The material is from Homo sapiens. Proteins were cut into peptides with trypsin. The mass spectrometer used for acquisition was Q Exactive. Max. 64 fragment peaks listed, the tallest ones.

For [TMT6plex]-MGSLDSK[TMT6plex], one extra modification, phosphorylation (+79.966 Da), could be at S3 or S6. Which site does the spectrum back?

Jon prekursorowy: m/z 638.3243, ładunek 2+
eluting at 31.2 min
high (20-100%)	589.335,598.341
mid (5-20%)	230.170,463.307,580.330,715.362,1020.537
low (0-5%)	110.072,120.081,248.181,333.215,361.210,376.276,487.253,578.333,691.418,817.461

The site is S3, and the peptide is written [TMT6plex]-MGS[Phospho]LDSK[TMT6plex]. The ions y2 at 463.307, y3 at 578.333 and y4 at 691.418 fit S3 and not S6.

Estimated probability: 99%
Marked peaks: cleaved tag (230.170) | a1 (333.215) | b1 (361.210) | y1 (376.276) | y2 (463.307) | b3-H3PO4 (487.253) | y3 (578.333) | prec-H3PO4 2+ (589.335) | y4 (691.418) | b5-H3PO4 (715.362) | y6-H3PO4 (817.461)